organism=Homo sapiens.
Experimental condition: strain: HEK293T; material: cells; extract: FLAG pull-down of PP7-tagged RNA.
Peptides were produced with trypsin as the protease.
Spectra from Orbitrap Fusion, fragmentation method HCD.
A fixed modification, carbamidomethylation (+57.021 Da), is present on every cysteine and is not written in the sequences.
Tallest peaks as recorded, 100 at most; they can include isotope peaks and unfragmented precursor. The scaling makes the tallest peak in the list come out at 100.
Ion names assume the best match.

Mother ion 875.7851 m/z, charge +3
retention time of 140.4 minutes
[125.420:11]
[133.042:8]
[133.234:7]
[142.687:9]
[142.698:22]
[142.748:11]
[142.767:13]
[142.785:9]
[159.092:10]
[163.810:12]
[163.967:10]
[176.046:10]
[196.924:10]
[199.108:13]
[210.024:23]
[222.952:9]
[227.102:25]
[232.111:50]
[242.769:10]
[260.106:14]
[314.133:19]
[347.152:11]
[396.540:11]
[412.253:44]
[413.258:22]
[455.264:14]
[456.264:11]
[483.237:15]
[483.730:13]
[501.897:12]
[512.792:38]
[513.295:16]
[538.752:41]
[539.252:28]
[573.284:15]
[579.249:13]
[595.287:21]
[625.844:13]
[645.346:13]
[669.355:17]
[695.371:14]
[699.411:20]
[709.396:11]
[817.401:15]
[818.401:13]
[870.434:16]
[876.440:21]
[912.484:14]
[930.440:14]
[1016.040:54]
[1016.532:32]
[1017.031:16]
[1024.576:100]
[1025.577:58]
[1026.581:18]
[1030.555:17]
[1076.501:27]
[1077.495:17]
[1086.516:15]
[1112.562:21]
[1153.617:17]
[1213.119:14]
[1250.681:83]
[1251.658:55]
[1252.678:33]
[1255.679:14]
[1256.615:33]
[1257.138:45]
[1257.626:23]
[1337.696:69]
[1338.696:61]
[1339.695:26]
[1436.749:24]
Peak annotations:
- 699.411: y5
- 1024.576: y8
- 512.792: y8++
- 1153.617: y9
- 1250.681: y10
- 625.844: y10++
- 1337.696: y11
- 669.355: y11++
- 260.106: b2
- 1076.501: b10
- 538.752: b10++
- 595.287: b11++
- 455.264: y7-H2O++
- 930.440: b9-H2O
- 133.042: a1
- 232.111: a2
- 199.108: int. PT
- 227.102: int. PE
- 314.133: int. SPE
- 513.295: y8++ iso1
- 539.252: b10++ iso1
- 1025.577: y8 iso1
- 1026.581: y8 iso2
- 1338.696: y11 iso1
- 1339.695: y11 iso2
Suggested sequence: CVDGK[+4.0251]GPTEQLVSPEPEVYEILR[+6.0201]
Confidence in the match: 90%
PTMs: a SILAC label on K5 and a heavy SILAC label on R23 | Calculated monoisotopic mass: 2624.3401 Da | Error: -2.5 ppm | Matched intensity: 48% | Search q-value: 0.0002 | Protein match: Protein phosphatase 1B (PPM1B, O75688) | Measured neutral mass: 2624.333 Da